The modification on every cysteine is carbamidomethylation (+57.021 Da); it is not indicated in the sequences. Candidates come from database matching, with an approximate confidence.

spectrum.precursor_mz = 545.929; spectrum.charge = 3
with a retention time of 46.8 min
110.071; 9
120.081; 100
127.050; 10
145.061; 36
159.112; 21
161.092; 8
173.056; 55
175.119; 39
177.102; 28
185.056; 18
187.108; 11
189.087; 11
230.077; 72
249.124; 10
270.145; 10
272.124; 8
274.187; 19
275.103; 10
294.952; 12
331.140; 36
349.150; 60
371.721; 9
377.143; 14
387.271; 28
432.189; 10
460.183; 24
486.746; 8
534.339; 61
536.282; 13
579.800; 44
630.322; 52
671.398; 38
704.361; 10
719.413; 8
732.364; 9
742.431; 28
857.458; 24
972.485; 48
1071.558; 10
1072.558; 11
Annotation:
H immonium	110.071
F immonium	120.081
a2	145.061
int. SV-CO	159.112
int. TS-CO	161.092
b2	173.056
y1	175.119
int. SV	187.108
int. TS	189.087
b3	230.077
int. FT	249.124
y2	274.187
a4	349.150
y6++	371.721
b4	377.143
y3	387.271
b5-H2O	460.183
y8++	486.746
y4	534.339
y9++	536.282
y10++	579.800
y11++	630.322
y5	671.398
y13++	732.364
y6	742.431
y7	857.458
y8	972.485
y9	1071.558
y9 isotope	1072.558
ID: N[Deamidated]GGFTSVDDAHFLVR
Confidence: high, 99%
Chemical formula: C72H106N20O24; Monoisotopic mass: 1634.7689 Da; Intensity explained: 84%; Bond coverage: 13 of 14; From protein: Histidine ammonia-lyase (HAL, P42357); Protein positions: 42-56; Order taken from the database: N1-G2

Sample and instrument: Sampled organism(s): Homo sapiens. Dissociation method: HCD.